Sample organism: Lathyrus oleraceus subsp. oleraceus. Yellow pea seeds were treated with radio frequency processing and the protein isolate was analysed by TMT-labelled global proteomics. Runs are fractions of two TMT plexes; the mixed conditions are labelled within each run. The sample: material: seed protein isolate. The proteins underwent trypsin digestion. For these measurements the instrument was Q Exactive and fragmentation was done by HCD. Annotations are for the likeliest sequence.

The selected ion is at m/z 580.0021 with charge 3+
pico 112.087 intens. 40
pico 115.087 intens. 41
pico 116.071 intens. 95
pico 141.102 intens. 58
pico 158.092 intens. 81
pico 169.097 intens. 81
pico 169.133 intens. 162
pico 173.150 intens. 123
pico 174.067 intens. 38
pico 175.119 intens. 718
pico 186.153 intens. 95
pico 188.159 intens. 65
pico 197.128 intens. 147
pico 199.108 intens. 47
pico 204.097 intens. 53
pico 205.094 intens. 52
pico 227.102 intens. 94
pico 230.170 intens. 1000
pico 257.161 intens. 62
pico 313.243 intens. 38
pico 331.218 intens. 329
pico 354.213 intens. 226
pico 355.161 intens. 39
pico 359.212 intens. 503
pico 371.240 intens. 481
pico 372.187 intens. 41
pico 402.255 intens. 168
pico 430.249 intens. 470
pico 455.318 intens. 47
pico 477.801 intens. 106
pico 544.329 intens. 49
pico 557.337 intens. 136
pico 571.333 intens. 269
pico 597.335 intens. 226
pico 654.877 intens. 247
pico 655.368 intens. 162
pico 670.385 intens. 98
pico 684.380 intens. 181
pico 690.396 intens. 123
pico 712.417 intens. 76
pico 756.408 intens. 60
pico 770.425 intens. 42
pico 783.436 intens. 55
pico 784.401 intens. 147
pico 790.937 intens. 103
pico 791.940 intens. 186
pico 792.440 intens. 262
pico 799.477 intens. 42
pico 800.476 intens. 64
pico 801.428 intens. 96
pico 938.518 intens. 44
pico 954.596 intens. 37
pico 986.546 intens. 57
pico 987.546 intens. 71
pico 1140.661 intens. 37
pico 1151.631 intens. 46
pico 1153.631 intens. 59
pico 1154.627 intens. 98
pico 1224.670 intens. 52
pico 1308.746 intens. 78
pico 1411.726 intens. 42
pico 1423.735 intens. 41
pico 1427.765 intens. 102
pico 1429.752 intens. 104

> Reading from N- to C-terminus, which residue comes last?
Arginine (R).

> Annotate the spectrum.
y1 +R = 175.119, y3 +PV = 371.240, y5 +PE = 597.335, y6 +K[TMT6plex] = 954.596, y6(2+) = 477.801, y8 +GE = 1140.661, y10 +PA = 1308.746, y10(2+) = 654.877, y11(2+) +A = 690.396, b1 +[TMT6plex]-E = 359.212, b2 +A = 430.249, b6 = 784.401, b7(2+) +K[TMT6plex] = 571.333, b9(2+) +PE = 684.380, y1-NH3 = 158.092, y2-NH3 = 257.161, y3-NH3 = 354.213, a1 = 331.218, a2 = 402.255, a6 = 756.408, int. AP-CO = 141.102, int. AP = 169.097, int. PV-CO = 169.133, int. PV = 197.128, int. PE-CO = 199.108, int. PE = 227.102, int. PAGE = 355.161, int. K[TMT6plex]P = 455.318, int. GEK[TMT6plex] = 544.329, int. PAGEK[TMT6plex] = 712.417, imm(R-NH3) = 112.087, tag ion = 230.170

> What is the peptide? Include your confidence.
- [TMT6plex]-EAPAGEK[TMT6plex]PEPVR	0.99

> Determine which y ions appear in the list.
y1, y3, y5, y6, y8, y10 and y11.